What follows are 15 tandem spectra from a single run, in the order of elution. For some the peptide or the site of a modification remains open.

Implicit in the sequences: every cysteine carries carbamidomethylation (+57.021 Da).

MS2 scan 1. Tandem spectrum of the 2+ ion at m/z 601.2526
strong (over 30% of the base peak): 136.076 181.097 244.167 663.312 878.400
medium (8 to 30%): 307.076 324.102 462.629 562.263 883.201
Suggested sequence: YCSQTSACPK [highly likely, 90%]
Bond coverage: 4 of 9
Peak identities:
- 244.167: y2
- 562.263: y5
- 663.312: y6
- 878.400: y8
- 324.102: b2
- 136.076: Imm-Y

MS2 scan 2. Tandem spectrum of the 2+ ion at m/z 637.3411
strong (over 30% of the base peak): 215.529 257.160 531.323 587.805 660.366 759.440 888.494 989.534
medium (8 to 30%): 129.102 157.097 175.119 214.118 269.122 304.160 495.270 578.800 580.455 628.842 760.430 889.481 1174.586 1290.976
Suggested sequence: VGGATEVEVKER [almost certain, 99%]
Bond coverage: 9 of 11
Peak identities:
- 175.119: y1
- 304.160: y2
- 531.323: y4
- 660.366: y5
- 759.440: y6
- 989.534: y8
- 495.270: y8^2+
- 1174.586: y11
- 587.805: y11^2+
- 157.097: b2
- 214.118: b3
- 578.800: y11-H2O^2+
- 129.102: a2

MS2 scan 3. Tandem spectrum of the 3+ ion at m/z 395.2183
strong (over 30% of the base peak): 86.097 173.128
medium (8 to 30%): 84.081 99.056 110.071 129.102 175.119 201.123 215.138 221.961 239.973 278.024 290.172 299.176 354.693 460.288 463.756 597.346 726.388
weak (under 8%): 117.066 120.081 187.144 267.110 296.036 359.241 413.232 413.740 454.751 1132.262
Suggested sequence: GSITVEHTLAR [almost certain, 99%]
Bond coverage: 7 of 10
Peak identities:
- 175.119: y1
- 359.241: y3
- 460.288: y4
- 597.346: y5
- 299.176: y5^2+
- 726.388: y6
- 413.232: y7^2+
- 463.756: y8^2+
- 290.172: y5-H2O^2+
- 354.693: y6-H2O^2+
- 454.751: y8-H2O^2+
- 117.066: a2
- 173.128: int(SI-CO)
- 187.144: int(IT-CO)
- 201.123: int(SI)
- 215.138: int(IT)
- 267.110: int(EH)
- 86.097: Imm-L/I
- 110.071: Imm-H

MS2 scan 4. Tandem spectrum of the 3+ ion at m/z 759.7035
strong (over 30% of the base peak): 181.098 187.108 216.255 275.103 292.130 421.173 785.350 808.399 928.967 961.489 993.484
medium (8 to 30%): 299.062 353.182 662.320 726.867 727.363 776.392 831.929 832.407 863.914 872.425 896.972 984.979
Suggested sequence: YQELQVSAQLHGDRM(ox)QETK [highly likely, 85%] / something unlisted [less likely, 15%]
Bond coverage: 5 of 18
Peak identities:
- 808.399: y6
- 872.425: y15^2+
- 928.967: y16^2+
- 993.484: y17^2+
- 292.130: b2
- 421.173: b3
- 662.320: b5
- 863.914: y15-NH3^2+
- 896.972: y16-CH4SO^2+
- 961.489: y17-CH4SO^2+
- 984.979: y17-NH3^2+
- 275.103: b2-NH3
- 187.108: int(VS)

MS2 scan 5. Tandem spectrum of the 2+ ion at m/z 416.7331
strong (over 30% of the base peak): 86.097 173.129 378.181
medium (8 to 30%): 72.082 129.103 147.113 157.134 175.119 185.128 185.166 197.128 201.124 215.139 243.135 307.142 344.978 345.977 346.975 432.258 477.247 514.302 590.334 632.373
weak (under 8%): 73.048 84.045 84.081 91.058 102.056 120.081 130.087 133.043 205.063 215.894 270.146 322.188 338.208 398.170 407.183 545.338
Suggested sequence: ELLVACK [almost certain, 99%]
Bond coverage: 5 of 6
Peak identities:
- 147.113: y1
- 307.142: y2
- 378.181: y3
- 477.247: y4
- 590.334: y5
- 243.135: b2
- 129.103: y1-H2O
- 130.087: y1-NH3
- 338.208: b3-H2O
- 102.056: a1
- 215.139: a2
- 72.082: Imm-V
- 84.045: Imm-E-H2O
- 84.081: Imm-K-NH3
- 86.097: Imm-L/I
- 133.043: Imm-C(cam)

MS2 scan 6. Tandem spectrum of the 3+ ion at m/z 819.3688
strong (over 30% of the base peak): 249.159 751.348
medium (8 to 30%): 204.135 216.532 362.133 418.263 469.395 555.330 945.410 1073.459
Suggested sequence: IYDTYIDEEQLQDCDHTIGK [highly likely, 90%]
Bond coverage: 5 of 19
Peak identities:
- 204.135: y2
- 418.263: y4
- 555.330: y5
- 945.410: y8
- 1073.459: y9
- 249.159: a2

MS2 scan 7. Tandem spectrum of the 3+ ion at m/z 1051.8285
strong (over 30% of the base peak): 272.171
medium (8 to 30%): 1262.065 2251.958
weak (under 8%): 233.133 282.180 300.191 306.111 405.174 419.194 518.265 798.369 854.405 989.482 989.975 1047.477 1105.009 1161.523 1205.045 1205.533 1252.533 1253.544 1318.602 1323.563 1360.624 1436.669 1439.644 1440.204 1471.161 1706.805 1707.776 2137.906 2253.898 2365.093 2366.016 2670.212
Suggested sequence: VLSAM(ox)INSNDDNGVLAGNWSGTYTGGRDPR [highly likely, 90%]
Bond coverage: 9 of 29
Peak identities:
- 272.171: y2
- 854.405: y16^2+
- 989.482: y19^2+
- 1161.523: y22^2+
- 1205.045: y23^2+
- 1262.065: y24^2+
- 1318.602: y25^2+
- 1471.161: y28^2+
- 300.191: b3
- 518.265: b5
- 1253.544: y24-NH3^2+
- 282.180: b3-H2O
- 306.111: int(SAM(ox))
- 419.194: int(LSAM(ox))
- 989.975: y19^2+ iso1

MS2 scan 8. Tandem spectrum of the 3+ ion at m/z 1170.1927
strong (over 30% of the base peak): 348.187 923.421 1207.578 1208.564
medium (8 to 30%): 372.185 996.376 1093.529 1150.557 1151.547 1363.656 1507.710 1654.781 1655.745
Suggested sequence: M(ox)SGECTSQVTISSVGGSAVM(ox)SGGVGGGLGSTCGLGSGK [about even, 60%] / something unlisted [about even, 40%]
Peak identities:
- 348.187: y4
- 923.421: y10
- 1093.529: y12
- 1150.557: y13
- 1207.578: y14
- 1363.656: y16
- 1507.710: y18
- 996.376: b9

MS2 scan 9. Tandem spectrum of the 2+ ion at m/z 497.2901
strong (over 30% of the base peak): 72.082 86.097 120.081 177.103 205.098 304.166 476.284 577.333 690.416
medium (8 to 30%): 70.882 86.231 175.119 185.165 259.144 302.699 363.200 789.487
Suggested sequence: GFVLTLSTR [almost certain, 99%]
Bond coverage: 6 of 8
Peak identities:
- 175.119: y1
- 363.200: y3
- 476.284: y4
- 577.333: y5
- 690.416: y6
- 789.487: y7
- 205.098: b2
- 304.166: b3
- 259.144: y2-NH3
- 177.103: a2
- 72.082: Imm-V
- 86.097: Imm-L/I
- 120.081: Imm-F

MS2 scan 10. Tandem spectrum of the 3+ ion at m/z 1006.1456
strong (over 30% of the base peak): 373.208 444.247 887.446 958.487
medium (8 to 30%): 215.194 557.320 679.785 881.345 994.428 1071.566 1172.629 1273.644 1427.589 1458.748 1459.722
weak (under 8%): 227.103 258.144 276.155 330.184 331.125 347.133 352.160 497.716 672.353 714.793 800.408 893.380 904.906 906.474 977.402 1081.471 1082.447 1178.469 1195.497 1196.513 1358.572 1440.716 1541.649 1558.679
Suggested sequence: TPTNCSGYISNYSIGQTTLASQDLAPEK [almost certain, 98%]
Bond coverage: 17 of 27
Peak identities:
- 276.155: y2
- 373.208: y3
- 444.247: y4
- 557.320: y5
- 672.353: y6
- 800.408: y7
- 887.446: y8
- 958.487: y9
- 1071.566: y10
- 1172.629: y11
- 1273.644: y12
- 1458.748: y14
- 881.345: b8
- 994.428: b9
- 1081.471: b10
- 1195.497: b11
- 1358.572: b12
- 1558.679: b14
- 258.144: y2-H2O
- 1440.716: y14-H2O
- 977.402: b9-NH3
- 1178.469: b11-NH3
- 1427.589: b13-H2O
- 1541.649: b14-NH3
- 227.103: int(PE)
- 331.125: int(SQD)

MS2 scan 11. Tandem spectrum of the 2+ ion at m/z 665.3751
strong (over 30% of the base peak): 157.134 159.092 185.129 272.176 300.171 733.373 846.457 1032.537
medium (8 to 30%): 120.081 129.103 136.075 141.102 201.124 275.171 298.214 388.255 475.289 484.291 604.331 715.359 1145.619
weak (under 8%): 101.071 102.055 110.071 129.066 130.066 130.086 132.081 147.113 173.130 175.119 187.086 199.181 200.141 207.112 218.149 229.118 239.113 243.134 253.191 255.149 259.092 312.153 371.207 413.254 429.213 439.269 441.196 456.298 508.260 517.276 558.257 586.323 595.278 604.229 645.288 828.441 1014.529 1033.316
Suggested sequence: AIIWLEESLGAK [almost certain, 99%]
Bond coverage: 10 of 11
Peak identities:
- 147.113: y1
- 218.149: y2
- 275.171: y3
- 388.255: y4
- 475.289: y5
- 604.331: y6
- 733.373: y7
- 846.457: y8
- 1032.537: y9
- 1145.619: y10
- 185.129: b2
- 298.214: b3
- 484.291: b4
- 129.103: y1-H2O
- 130.086: y1-NH3
- 200.141: y2-H2O
- 201.124: y2-NH3
- 586.323: y6-H2O
- 715.359: y7-H2O
- 828.441: y8-H2O
- 1014.529: y9-H2O
- 508.260: y9-NH3^2+
- 157.134: a2
- 456.298: a4
- 101.071: int(GA-CO)
- 129.066: int(GA)
- 243.134: int(LE)
- 259.092: int(EE)
- 272.176: int(IW-CO)
- 300.171: int(IW)
- 413.254: int(IIW)
- 429.213: int(WLE)
- 558.257: int(WLEE)
- 102.055: Imm-E
- 159.092: Imm-W

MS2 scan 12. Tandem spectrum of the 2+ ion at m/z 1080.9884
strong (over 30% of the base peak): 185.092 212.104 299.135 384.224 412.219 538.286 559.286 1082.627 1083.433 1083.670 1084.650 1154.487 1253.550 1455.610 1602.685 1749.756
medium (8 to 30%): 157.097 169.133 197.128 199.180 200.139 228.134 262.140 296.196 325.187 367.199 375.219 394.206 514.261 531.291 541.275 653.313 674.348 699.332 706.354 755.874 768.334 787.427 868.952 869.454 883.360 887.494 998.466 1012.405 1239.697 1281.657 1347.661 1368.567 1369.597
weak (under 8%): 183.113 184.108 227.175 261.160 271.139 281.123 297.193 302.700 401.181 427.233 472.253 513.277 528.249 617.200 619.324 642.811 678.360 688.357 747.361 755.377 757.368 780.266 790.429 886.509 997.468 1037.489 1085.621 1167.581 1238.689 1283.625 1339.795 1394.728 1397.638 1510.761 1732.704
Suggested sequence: SPNIFFSDVAAEDDDYLDK [almost certain, 99%]
Bond coverage: 16 of 18
Peak identities:
- 262.140: y2
- 375.219: y3
- 538.286: y4
- 653.313: y5
- 768.334: y6
- 883.360: y7
- 1012.405: y8
- 1083.433: y9
- 1154.487: y10
- 1253.550: y11
- 1368.567: y12
- 1455.610: y13
- 1602.685: y14
- 1749.756: y15
- 185.092: b2
- 299.135: b3
- 412.219: b4
- 559.286: b5
- 706.354: b6
- 1732.704: y15-NH3
- 281.123: b3-H2O
- 394.206: b4-H2O
- 541.275: b5-H2O
- 688.357: b6-H2O
- 157.097: a2
- 271.139: a3
- 384.224: a4
- 531.291: a5
- 678.360: a6
- 184.108: int(PN-CO)
- 200.139: int(NI-CO)
- 212.104: int(PN)
- 228.134: int(NI)
- 261.160: int(IF)
- 325.187: int(PNI)
- 472.253: int(PNIF)
- 619.324: int(PNIFF)

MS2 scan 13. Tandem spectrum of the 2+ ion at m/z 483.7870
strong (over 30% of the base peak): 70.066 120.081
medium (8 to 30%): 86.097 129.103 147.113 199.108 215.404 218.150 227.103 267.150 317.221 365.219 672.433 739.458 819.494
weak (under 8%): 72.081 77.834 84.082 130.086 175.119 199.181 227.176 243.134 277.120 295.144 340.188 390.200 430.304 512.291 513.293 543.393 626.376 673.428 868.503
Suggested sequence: FFELLGLK [almost certain, 99%]
Bond coverage: 6 of 7
Peak identities:
- 147.113: y1
- 317.221: y3
- 430.304: y4
- 543.393: y5
- 672.433: y6
- 819.494: y7
- 295.144: b2
- 129.103: y1-H2O
- 130.086: y1-NH3
- 267.150: a2
- 199.181: int(LL-CO)
- 227.176: int(LL)
- 243.134: int(EL)
- 277.120: int(FE)
- 84.082: Imm-K-NH3
- 86.097: Imm-L/I
- 120.081: Imm-F

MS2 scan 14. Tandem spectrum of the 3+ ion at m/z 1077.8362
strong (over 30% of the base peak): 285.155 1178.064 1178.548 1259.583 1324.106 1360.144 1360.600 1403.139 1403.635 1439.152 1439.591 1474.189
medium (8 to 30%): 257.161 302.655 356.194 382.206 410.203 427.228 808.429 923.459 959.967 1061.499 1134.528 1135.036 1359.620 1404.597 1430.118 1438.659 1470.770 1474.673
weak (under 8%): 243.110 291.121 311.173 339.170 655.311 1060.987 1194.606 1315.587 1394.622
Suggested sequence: GNIAASAEYSFSDVVYFTDRDDITGAFSGR [highly likely, 90%]
Bond coverage: 14 of 29
Peak identities:
- 808.429: y8
- 923.459: y9
- 1194.606: y11
- 655.311: y12^2+
- 959.967: y17^2+
- 1060.987: y19^2+
- 1134.528: y20^2+
- 1178.064: y21^2+
- 1259.583: y22^2+
- 1324.106: y23^2+
- 1359.620: y24^2+
- 1403.139: y25^2+
- 1438.659: y26^2+
- 1474.189: y27^2+
- 285.155: b3
- 356.194: b4
- 427.228: b5
- 1315.587: y23-NH3^2+
- 339.170: b4-NH3
- 410.203: b5-NH3
- 1394.622: b14-H2O
- 257.161: a3
- 1135.036: y20^2+ iso1
- 1403.635: y25^2+ iso1
- 1439.152: y26^2+ iso1

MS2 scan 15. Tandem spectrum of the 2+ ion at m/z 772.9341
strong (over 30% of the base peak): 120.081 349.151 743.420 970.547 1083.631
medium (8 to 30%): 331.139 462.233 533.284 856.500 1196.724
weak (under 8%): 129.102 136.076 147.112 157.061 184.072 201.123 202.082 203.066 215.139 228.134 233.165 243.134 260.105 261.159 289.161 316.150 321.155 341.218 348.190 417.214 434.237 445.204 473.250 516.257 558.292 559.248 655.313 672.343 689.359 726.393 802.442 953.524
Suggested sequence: NSFLINIPLPFGGR [almost certain, 99%]
Bond coverage: 8 of 13
Peak identities:
- 289.161: y3
- 533.284: y5
- 743.420: y7
- 856.500: y8
- 970.547: y9
- 1083.631: y10
- 1196.724: y11
- 202.082: b2
- 349.151: b3
- 462.233: b4
- 689.359: b6
- 802.442: b7
- 516.257: y5-NH3
- 726.393: y7-NH3
- 953.524: y9-NH3
- 184.072: b2-H2O
- 331.139: b3-H2O
- 445.204: b4-NH3
- 558.292: b5-NH3
- 672.343: b6-NH3
- 321.155: a3
- 434.237: a4
- 228.134: int(IN)
- 233.165: int(FL-CO)
- 261.159: int(FL)
- 341.218: int(LIN)
- 348.190: int(SFL)
- 120.081: Imm-F

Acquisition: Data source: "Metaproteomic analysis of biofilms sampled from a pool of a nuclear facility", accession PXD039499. Biofilms were scraped from the walls of a nuclear facility storage pool at four locations. Each sample was analysed once by metaproteomics to identify taxa and compare the functions of the two main genera. Sample details: organism: biofilm bacterial community (Sphingomonas, Caulobacter, Acidovorax); material: biofilm scraped from pool wall; setting: storage pool for radioactive materials in a nuclear facility. Enzymatic digestion was performed using trypsin. The mass spectrometer was Q Exactive HF.